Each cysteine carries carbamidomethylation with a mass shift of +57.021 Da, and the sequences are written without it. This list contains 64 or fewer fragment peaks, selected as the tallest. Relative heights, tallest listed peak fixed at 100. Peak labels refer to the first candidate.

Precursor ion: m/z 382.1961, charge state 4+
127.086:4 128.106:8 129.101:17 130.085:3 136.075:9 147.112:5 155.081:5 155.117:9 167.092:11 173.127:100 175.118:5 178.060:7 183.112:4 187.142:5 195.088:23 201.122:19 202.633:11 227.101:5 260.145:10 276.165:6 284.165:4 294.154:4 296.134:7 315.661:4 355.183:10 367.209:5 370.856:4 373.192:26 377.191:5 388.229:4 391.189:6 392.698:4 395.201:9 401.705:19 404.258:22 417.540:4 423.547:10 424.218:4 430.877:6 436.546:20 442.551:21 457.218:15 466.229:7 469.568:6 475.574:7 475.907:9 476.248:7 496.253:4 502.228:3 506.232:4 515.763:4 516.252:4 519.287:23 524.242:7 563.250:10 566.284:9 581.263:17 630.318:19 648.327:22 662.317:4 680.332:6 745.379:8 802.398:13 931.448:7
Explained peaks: 147.112 -> y1; 404.258 -> y3; 202.633 -> y3^2; 519.287 -> y4; 260.145 -> y4^2; 648.327 -> y5; 745.379 -> y6; 373.192 -> y6^2; 802.398 -> y7; 401.705 -> y7^2; 931.448 -> y8; 466.229 -> y8^2; 515.763 -> y9^2; 566.284 -> y10^2; 423.547 -> y11^3; 442.551 -> y12^3; 475.574 -> y13^3; 201.122 -> b2; 395.201 -> b4; 496.253 -> b5; 391.189 -> b8^2; 129.101 -> y1-H2O; 130.085 -> y1-NH3; 630.318 -> y5-H2O; 315.661 -> y5-H2O^2; 392.698 -> y7-H2O^2; 457.218 -> y8-H2O^2; 183.112 -> b2-H2O; 377.191 -> b4-H2O; 173.127 -> a2; 367.209 -> a4; 127.086 -> internal-GP-CO; 155.081 -> internal-GP; 167.092 -> internal-GH-CO; 195.088 -> internal-GH; 227.101 -> internal-PE; 294.154 -> internal-VGH; 296.134 -> internal-GHT; 475.907 -> y13^3+i
Call: TVGHTVEGPEDTRK
Reliability: 99%
Close rivals: -
Monoisotopic mass: 1524.7532 Da | Precursor error: +1.3 ppm | Bond coverage: 12 of 13 | Protein match: Probable phosphomannomutase (F52B11.2, Q9XUE6) | Precursor neutral mass: 1524.755 Da

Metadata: Taxon: Caenorhabditis elegans. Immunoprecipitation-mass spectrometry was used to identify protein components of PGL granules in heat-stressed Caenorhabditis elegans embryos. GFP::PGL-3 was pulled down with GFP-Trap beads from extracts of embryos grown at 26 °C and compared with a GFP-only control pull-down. The sample: material: embryos; treatment: heat stress (26 °C); extract: GFP-Trap immunoprecipitation. The digest was prepared with trypsin. Run on Orbitrap Exploris 480, fragmented with HCD.